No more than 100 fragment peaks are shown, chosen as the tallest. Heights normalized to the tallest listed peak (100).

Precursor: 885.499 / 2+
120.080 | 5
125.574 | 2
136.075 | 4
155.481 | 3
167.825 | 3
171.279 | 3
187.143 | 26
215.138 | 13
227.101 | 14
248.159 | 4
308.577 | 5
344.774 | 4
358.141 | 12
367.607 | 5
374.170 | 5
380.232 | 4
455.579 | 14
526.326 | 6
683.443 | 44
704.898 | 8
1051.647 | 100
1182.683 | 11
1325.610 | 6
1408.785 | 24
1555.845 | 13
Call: TIFPEMPASLPVLNLK
ID confidence: very likely
Could also be: nothing close
Mods: none
Elemental formula: C83H136N18O22S
Calculated monoisotopic mass: 1768.9797 Da
Intensity explained: 83%
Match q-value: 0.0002
Residues the ladder does not order: T1-I2, P4-E5, P7-L10, P11-K16
Fragment ions: 120.080 -> Imm-F; 187.143 -> a2; 215.138 -> b2; 227.101 -> int PE; 358.141 -> int PEM; 374.170 -> int FPE; 526.326 -> y10^2; 683.443 -> y6; 704.898 -> y13^2; 1051.647 -> y10; 1182.683 -> y11; 1408.785 -> y13; 1555.845 -> y14

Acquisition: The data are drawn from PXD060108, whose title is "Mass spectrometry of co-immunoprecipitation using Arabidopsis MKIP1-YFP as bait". The sample is from Arabidopsis thaliana. Sample conditions: strain: Col-0; extract: anti-YFP co-immunoprecipitate. Enzymatic digestion was performed using trypsin. The measurements were made on Q Exactive. Charge deconvolution was applied to those fragments whose charge was readable.